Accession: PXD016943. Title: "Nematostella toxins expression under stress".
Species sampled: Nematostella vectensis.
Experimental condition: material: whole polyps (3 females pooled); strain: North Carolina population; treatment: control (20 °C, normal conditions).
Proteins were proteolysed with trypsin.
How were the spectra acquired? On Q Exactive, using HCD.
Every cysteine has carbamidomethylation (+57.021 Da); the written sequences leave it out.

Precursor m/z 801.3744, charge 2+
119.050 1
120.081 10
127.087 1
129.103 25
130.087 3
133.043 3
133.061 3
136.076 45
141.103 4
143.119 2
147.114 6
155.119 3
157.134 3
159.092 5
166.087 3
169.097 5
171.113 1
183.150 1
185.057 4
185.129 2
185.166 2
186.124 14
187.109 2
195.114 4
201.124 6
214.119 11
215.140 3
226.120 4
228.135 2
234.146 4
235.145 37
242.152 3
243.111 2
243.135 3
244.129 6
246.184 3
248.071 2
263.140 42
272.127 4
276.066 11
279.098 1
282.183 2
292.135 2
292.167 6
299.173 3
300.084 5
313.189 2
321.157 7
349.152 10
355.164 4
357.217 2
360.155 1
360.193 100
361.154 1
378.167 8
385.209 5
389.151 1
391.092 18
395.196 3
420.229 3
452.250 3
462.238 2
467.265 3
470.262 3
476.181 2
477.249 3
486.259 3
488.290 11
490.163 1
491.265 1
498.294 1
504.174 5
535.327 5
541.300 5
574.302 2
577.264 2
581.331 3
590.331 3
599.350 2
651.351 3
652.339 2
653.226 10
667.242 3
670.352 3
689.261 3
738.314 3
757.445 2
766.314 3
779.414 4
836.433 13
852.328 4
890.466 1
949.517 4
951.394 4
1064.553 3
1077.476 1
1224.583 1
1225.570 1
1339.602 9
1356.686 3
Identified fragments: 360.193 = y3; 136.076 = imm(Y); 263.140 = b2; 235.145 = a2; 391.092 = int DCD; 836.433 = y8; 276.066 = int DC; 488.290 = y4; 120.081 = imm(F); 349.152 = int GGAY; 653.226 = b5; 1339.602 = b12; 378.167 = b3; 292.167 = int YK; 504.174 = int DCDI; 949.517 = y9; 779.414 = y7; 195.114 = int PP; 951.394 = b9; 299.173 = int IGGA; 1064.553 = y10; 766.314 = b6; 651.351 = y5; 420.229 = int GAYK; 738.314 = a6; 133.043 = imm(C(cam)); 166.087 = y1; 228.135 = int IGG; 248.071 = int DC-CO; 143.119 = int IG-CO; 389.151 = int CDI; 171.113 = int IG; 490.163 = int VDCD; 1224.583 = y11; 360.155 = b3-H2O
What it could be:
* YVDCDIGGAYKPPF	0.99
Calculated monoisotopic mass: 1600.7232 Da
Cleavages seen: 11 of 13
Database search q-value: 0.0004
Precursor neutral mass: 1600.734 Da
Peptide ends: one end was not made by the enzyme
Residues whose order the peaks leave open: Y1-V2, G8-A9